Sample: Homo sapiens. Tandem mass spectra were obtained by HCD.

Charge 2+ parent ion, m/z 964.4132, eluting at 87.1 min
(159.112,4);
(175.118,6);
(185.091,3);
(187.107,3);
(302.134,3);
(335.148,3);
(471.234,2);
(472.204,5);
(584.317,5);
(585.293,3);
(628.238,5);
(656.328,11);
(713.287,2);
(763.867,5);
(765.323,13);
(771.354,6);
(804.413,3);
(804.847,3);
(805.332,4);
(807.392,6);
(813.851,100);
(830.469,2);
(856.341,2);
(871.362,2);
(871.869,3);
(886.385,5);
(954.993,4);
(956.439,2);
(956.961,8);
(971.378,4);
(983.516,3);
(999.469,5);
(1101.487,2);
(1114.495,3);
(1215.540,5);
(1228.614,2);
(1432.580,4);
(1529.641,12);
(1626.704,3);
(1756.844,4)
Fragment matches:
| m/z | ion |
|---|---|
| 175.118 | y1 +R |
| 335.148 | y2 +C[Carbamidomethyl] |
| 472.204 | y3 +H |
| 585.293 | y4 +L |
| 656.328 | y5 +A |
| 771.354 | y6 +D |
| 886.385 | y7 +D |
| 999.469 | y8 +I |
| 1114.495 | y9 +D |
| 1215.540 | y10 +T |
| 1432.580 | y12 +GC[Carbamidomethyl] |
| 1529.641 | y13 +P |
| 765.323 | y13(2+) |
| 1626.704 | y14 +P |
| 813.851 | y14(2+) |
| 871.362 | y15(2+) +D |
| 187.107 | b2 +SV |
| 302.134 | b3 +D |
| 713.287 | b7 |
| 804.847 | y14-H2O(2+) |
| 805.332 | y14-NH3(2+) |
| 159.112 | a2 |
| 628.238 | int. PPGC[Carbamidomethyl]TD |
| 871.869 | y15(2+)+i |
What it could be: {"SVDPPGC[Carbamidomethyl]TDIDDALHC[Carbamidomethyl]R": "99%"}
Modifications: carbamidomethylation on C7 and carbamidomethylation on C16
Elemental formula: C77H122N24O30S2
Precursor error: -4.2 ppm
Intensity explained: 79%
Protein match: Exosome complex exonuclease RRP44 (DIS3, Q9Y2L1)
Position in protein: 477-493
Measured neutral mass: 1926.812 Da
Order not fixed by the main ion series: S1-V2, G6-C7